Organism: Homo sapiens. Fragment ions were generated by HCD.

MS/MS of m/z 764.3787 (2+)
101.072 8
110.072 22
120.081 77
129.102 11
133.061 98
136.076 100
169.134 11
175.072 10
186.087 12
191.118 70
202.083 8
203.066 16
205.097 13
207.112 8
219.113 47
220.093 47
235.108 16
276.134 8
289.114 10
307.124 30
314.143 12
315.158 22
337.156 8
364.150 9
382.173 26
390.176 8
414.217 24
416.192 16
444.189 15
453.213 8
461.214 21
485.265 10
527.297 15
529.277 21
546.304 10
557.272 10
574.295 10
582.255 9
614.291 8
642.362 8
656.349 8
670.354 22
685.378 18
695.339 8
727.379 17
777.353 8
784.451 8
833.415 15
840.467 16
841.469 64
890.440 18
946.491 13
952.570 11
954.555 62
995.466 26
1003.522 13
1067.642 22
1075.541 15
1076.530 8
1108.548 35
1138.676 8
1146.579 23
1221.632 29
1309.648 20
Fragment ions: 133.061 y1 | 220.093 y2 | 307.124 y3 | 670.354 y6 | 833.415 y7 | 946.491 y8 | 1075.541 y9 | 1146.579 y10 | 1309.648 y11 | 219.113 b2 | 382.173 b3 | 453.213 b4 | 582.255 b5 | 695.339 b6 | 995.466 b8 | 1108.548 b9 | 1221.632 b10 | 202.083 y2-H2O | 203.066 y2-NH3 | 289.114 y3-H2O | 191.118 a2 | 175.072 int(SS) | 207.112 int(YA-CO) | 235.108 int(YA) | 364.150 int(YAE) | 414.217 int(LYH) | 527.297 int(LYHI) | 110.072 immonium H | 120.081 immonium F | 136.076 immonium Y
Call: AFYAELYHIISSN
Match probability: 99%
Elemental formula: C72H102N16O21
Theoretical neutral mass: 1526.7405 Da
Mass error: +1.5 ppm
Share of listed intensity explained: 62%
Bond coverage: 11 of 12
Protein match: Proteasome activator complex subunit 2 (PSME2, Q9UL46)
Protein's organism: Homo sapiens